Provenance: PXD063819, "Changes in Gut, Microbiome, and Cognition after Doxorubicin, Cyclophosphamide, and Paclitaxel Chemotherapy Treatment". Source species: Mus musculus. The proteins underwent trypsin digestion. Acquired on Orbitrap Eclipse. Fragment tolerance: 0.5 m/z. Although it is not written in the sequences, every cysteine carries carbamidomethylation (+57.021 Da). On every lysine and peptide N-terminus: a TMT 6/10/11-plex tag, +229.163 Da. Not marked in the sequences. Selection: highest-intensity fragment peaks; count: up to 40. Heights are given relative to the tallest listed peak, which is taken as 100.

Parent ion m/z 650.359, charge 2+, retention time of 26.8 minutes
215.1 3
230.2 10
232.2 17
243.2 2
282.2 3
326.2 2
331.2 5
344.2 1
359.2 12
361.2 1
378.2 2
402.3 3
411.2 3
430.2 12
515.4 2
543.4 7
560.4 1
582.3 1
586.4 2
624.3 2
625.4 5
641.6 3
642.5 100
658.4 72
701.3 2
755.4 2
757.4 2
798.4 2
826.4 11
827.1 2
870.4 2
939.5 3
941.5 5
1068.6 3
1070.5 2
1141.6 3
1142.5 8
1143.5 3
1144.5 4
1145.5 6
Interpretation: EAIDPALEGR (secure, 99%)
Mods: only the fixed ones | Formula: C53[13C]4H95N14[15N]O19 | Theoretical neutral mass: 1298.7033 Da | Observed mass: 1298.703 Da | Order not fixed by the main ion series: G9-R10
Matched peaks: 642.5 -> y_6 | 658.4 -> b_4 | 232.2 -> y_2 | 430.2 -> b_2 | 359.2 -> b_1 | 826.4 -> b_6 | 543.4 -> b_3 | 941.5 -> y_9 | 625.4 -> y_6-NH3 | 331.2 -> a_1 | 1068.6 -> b_8 | 939.5 -> b_7 | 215.1 -> y_2-NH3 | 641.6 -> precursor-H2O^2 | 402.3 -> a_2 | 515.4 -> a_3 | 798.4 -> a_6 | 624.3 -> y_6-H2O | 755.4 -> b_5 | 344.2 -> y_3-NH3 | 361.2 -> y_3